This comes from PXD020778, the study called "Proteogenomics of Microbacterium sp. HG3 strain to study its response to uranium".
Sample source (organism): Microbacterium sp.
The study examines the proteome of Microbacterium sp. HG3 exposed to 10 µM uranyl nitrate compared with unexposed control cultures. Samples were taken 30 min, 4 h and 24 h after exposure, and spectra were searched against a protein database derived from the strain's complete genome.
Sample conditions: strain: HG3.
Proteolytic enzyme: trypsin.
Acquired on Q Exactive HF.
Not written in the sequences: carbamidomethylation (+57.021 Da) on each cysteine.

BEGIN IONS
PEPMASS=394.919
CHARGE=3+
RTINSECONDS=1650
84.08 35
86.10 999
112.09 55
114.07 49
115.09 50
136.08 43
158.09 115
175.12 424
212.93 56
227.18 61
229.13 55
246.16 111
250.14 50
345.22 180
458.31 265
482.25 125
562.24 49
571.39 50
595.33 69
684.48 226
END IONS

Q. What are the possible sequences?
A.
1) RRADLILVAR | 0.99

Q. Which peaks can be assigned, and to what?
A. 86.10 imm. L/I; 112.09 imm. R-NH3; 158.09 y1-NH3; 175.12 y1; 227.18 int(LI); 229.13 y2-NH3; 246.16 y2; 250.14 b4++; 345.22 y3; 458.31 y4; 482.25 b4-NH3; 571.39 y5; 595.33 b5-NH3; 684.48 y6

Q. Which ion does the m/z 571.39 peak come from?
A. The ion observed at m/z 571.39 is y5. It represents the last 5 residues (ILVAR), charge 1+.

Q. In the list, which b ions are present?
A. b4.

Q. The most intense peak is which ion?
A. The signal at m/z 86.10 corresponds to imm. L/I, namely the immonium ion of leucine or isoleucine.